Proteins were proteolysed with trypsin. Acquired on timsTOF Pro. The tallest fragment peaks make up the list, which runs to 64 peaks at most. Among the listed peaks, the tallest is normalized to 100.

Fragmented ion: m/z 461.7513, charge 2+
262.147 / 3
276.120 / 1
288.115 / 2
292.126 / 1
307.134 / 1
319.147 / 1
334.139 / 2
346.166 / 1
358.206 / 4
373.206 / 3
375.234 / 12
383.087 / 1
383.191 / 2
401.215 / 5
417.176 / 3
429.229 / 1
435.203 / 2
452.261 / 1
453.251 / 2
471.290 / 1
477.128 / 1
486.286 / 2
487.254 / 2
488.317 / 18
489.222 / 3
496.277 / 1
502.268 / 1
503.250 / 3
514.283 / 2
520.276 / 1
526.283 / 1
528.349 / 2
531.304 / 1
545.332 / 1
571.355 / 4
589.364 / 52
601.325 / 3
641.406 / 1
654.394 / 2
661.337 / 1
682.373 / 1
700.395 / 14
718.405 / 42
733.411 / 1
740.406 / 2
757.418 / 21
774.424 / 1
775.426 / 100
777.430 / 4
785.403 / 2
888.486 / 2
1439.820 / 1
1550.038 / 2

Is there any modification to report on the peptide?
None to report.

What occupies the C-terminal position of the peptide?
R, that is, arginine.

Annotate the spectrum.
y2 262.147
y3 375.234
y4 488.317
y5 589.364
y6 718.405
y7 775.426
b3 334.139
y3-NH3 358.206
y4-NH3 471.290
y5-H2O 571.355
y6-H2O 700.395
y7-H2O 757.418
b4-H2O 417.176
internal GET 288.115

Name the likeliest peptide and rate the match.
{"FGETLLSR": 0.99}

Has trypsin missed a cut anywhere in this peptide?
Zero missed sites.